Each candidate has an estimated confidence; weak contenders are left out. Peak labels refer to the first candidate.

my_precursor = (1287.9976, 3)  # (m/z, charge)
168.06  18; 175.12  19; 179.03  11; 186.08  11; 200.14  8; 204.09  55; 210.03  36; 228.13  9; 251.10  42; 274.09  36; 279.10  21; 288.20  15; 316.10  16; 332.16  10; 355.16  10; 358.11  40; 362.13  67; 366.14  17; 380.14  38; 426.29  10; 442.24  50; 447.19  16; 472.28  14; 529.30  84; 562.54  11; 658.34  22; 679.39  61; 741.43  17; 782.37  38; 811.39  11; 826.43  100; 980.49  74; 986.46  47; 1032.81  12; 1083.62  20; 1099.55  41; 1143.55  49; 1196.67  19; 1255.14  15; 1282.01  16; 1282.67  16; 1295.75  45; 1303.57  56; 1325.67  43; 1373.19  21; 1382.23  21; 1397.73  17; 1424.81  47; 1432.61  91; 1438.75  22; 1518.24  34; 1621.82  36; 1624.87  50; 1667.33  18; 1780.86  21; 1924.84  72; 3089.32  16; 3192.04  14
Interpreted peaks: 472.28 [y4], 529.30 [y5 +G], 658.34 [y6 +E], 826.43 [y8 +PA], 986.46 [y9 +C(+57.02)], 1099.55 [y10 +L], 1621.82 [y15], 811.39 [y15++], 442.24 [b4], 741.43 [b7 +TVV], 1083.62 [b10 +QTL], 1295.75 [b12 +LV], 1424.81 [b13 +E], 1624.87 [b15 +AE], 1325.67 [b25++], 1382.23 [b26++ +L], 1438.75 [b27++ +L], 1667.33 [b31++], 228.13 [y4-NH3++], 1373.19 [b26-H2O++], 355.16 [PAEG internal]
Match: GRIDTVVQTLLVEAEGTQ(+0.98)ETVSHNALLC(+57.02)PAEGPVEK
Confidence: 65%
Other contenders: GRIDTVVQTLLVEAEGTQETVSHN(+0.98)ALLC(+57.02)PAEGPVEK 15%
Too few site-determining ions to place the modification firmly.
Measured neutral mass: 3860.971 Da

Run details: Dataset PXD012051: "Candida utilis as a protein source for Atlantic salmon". The biological source of the sample is Salmo salar. Protein cleavage by trypsin. MS/MS acquired on Q Exactive.